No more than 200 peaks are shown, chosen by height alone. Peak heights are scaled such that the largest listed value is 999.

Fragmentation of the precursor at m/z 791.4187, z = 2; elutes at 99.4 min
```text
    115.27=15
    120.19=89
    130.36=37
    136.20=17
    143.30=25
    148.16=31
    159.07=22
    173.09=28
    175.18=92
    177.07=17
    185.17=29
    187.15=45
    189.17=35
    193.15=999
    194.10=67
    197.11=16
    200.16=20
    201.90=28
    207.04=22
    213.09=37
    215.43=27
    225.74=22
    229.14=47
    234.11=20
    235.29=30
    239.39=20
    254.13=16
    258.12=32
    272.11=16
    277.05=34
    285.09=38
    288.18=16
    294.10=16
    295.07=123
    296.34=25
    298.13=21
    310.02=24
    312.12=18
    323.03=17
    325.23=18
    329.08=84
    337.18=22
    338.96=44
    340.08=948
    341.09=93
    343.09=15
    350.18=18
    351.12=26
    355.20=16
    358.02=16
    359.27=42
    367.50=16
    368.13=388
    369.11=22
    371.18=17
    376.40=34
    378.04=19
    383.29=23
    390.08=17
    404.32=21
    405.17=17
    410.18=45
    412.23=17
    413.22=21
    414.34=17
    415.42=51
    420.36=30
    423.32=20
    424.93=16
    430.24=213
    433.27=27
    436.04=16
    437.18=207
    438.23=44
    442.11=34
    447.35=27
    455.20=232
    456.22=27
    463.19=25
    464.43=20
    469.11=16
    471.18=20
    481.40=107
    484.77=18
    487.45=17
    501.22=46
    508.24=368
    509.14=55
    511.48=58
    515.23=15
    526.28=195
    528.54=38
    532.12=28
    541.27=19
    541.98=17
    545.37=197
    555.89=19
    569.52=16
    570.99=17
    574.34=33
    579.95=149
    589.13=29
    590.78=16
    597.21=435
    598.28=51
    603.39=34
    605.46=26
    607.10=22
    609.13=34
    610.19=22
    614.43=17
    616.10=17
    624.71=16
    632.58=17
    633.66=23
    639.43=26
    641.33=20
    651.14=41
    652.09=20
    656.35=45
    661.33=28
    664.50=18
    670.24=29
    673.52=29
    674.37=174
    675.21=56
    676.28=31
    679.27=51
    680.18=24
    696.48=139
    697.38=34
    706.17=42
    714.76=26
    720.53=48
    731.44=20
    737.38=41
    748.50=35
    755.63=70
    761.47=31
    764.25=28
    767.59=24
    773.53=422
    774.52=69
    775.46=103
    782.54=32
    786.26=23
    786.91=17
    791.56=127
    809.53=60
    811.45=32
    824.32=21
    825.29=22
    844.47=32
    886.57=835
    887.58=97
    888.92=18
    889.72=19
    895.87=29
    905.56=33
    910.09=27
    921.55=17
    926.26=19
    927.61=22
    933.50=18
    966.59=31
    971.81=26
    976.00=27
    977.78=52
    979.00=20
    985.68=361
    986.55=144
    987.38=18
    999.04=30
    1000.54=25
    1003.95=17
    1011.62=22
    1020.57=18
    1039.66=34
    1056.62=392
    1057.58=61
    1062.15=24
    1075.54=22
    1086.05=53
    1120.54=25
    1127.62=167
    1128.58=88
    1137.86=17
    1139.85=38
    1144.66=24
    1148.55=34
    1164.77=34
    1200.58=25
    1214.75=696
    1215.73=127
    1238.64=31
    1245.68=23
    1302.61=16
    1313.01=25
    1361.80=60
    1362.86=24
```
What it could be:
1. [+57.0215]-YFSAAVLVEDAIAR	very likely
Molecular formula: C72H112N18O22
Calculated mass: 1580.8199 Da
Explained intensity: 64%
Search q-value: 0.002
Precursor neutral mass: 1580.823 Da
Peak identities: 120.19 immonium F; 175.18 y1; 193.15 a1; 340.08 a2; 359.27 y3; 368.13 b2; 369.11 b2 M+1; 430.24 y4; 437.18 b3-H2O; 438.23 b3-H2O M+1; 455.20 b3; 456.22 b3 M+1; 508.24 b4-H2O; 509.14 b4-H2O M+1; 526.28 b4; 545.37 y5; 597.21 b5; 598.28 b5 M+1; 674.37 y6; 675.21 y6 M+1; 696.48 b6; 697.38 b6 M+1; 773.53 y7; 774.52 y7 M+1; 809.53 b7; 886.57 y8; 887.58 y8 M+1; 985.68 y9; 986.55 y9 M+1; 1039.66 y10-NH3; 1056.62 y10; 1057.58 y10 M+1; 1127.62 y11; 1128.58 y11 M+1; 1214.75 y12; 1215.73 y12 M+1; 1361.80 y13; 1362.86 y13 M+1

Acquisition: Sample: Methylorubrum extorquens PA1. Sample details: strain: PA1; material: bacterial cells. Digest: trypsin. Acquired on Orbitrap Fusion with HCD. Fragment masses are of low resolution, good to about 0.5 m/z.